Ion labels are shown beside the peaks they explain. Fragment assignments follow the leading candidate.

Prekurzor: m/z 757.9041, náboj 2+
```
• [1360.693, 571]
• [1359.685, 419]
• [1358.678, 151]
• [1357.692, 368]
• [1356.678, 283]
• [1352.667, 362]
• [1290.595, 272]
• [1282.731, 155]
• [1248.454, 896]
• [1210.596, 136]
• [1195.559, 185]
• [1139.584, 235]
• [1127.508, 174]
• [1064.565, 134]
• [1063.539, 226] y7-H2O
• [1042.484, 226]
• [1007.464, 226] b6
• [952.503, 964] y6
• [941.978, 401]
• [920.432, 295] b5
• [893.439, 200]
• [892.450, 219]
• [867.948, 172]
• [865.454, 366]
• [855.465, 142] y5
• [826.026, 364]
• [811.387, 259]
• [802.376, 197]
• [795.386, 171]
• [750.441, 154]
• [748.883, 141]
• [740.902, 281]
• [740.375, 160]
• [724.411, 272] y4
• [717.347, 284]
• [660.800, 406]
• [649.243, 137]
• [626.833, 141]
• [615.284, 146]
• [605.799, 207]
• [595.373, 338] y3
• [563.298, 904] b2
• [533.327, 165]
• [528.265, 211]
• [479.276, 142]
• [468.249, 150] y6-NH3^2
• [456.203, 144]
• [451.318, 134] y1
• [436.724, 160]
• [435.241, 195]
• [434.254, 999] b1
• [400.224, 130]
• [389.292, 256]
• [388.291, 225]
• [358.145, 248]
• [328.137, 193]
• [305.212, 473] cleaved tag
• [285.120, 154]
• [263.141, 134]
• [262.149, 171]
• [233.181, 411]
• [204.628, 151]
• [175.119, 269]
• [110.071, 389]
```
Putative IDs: {"(tmtpro)-EEPMESGK(tmtpro)": 0.99}
Mods: a TMTpro tag on the N-terminus and a TMTpro tag on K8
Calculated monoisotopic mass: 1513.7943 Da
Matched intensity: 29%
Bonds covered: 7 of 7
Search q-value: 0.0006
Species: Homo sapiens
Neutral mass: 1513.794 Da
Order not fixed by the main ion series: none

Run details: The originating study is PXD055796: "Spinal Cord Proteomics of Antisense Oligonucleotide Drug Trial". Organism of origin: Homo sapiens. Sample details: run type: fraction series; material: spinal cord tissue; extract: high-pH reversed-phase peptide fraction; fraction: 43. The protease used was trypsin. The instrument was Orbitrap Astral, and the fragmentation method was HCD.